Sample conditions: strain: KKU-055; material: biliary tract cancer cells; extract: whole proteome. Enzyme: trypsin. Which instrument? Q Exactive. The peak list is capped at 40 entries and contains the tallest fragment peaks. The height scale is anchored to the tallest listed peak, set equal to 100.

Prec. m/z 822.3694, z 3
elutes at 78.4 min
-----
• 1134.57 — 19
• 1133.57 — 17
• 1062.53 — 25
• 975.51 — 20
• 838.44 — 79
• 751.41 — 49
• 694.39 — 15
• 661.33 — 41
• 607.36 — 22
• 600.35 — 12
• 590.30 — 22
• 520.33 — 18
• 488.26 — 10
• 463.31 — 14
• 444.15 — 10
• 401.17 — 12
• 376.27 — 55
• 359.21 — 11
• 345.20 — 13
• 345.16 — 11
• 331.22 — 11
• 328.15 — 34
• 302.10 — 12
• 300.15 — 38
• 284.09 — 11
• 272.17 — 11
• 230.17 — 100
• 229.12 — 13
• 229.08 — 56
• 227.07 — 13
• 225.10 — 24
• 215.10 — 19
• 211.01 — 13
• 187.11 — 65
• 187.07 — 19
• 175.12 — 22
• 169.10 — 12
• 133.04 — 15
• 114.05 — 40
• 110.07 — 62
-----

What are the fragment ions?
intact tag (230.17), y7 (838.44), internal-DV-CO (187.11), Imm-H (110.07), b2 (229.08), y1 (376.27), y6 (751.41), b1 (114.05), a3 (300.15), b3 (328.15), y9 (1062.53), internal-SH (225.10), y4 (607.36), y8 (975.51), internal-DV (215.10), internal-GE (187.07), y10 iso1 (1134.57), y3 (520.33), y10 (1133.57), y5 (694.39), Imm-C(cam) (133.04), y2 (463.31), internal-VE (229.12), internal-EDG (302.10), internal-VEDG (401.17), internal-C(+57.02)AL (345.16), internal-EDG-H2O (284.09), y8(2+) (488.26)

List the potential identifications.
(+42.01)-ADVEDGEETC(+57.02)ALASHSGSSGSK(+229.16), very strong

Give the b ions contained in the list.
b1, b2 and b3.

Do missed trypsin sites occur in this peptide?
Missed sites: 0.

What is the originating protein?
RING-box protein 2 (RNF7, Q9UBF6), residues 2 to 23.